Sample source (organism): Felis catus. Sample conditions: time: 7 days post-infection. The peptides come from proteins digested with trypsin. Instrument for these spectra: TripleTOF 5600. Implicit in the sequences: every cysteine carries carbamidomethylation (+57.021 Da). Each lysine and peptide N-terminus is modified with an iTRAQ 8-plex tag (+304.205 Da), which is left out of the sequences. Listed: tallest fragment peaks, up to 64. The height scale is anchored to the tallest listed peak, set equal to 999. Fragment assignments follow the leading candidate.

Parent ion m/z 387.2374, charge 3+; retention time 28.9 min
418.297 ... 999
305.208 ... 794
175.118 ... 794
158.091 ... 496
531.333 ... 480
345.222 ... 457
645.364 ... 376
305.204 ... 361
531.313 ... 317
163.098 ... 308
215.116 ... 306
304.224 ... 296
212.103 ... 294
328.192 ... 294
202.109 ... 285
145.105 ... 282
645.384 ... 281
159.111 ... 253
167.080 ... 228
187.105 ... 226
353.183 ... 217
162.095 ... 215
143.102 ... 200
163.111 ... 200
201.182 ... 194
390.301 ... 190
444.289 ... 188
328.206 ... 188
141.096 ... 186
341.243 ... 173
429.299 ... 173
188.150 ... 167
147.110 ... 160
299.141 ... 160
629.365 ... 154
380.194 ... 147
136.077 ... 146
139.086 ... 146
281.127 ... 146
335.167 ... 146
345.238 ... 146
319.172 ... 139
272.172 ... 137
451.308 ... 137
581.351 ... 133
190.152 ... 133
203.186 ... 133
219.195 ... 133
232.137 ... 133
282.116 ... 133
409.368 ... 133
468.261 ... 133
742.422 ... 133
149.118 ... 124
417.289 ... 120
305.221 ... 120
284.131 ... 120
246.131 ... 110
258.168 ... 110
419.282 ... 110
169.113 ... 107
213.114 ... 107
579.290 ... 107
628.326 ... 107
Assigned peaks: y1 175.118; y2 232.137; y3 345.222; y4 444.289; y5 531.333; y6 645.364; y7 742.422; b1 418.297; y1-NH3 158.091; y2-NH3 215.116; y3-NH3 328.192; y6-NH3 628.326; a1 390.301; intact tag 305.208
What it could be:
  LPNSVLGR - 99%
PTMs: only the fixed ones
Formula: C44[13C]7H90N15[15N]O14
Precursor error: -10.7 ppm
Bond coverage: 7 of 7
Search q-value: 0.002
Measured neutral mass: 1158.690 Da
Order not fixed by the main ion series: none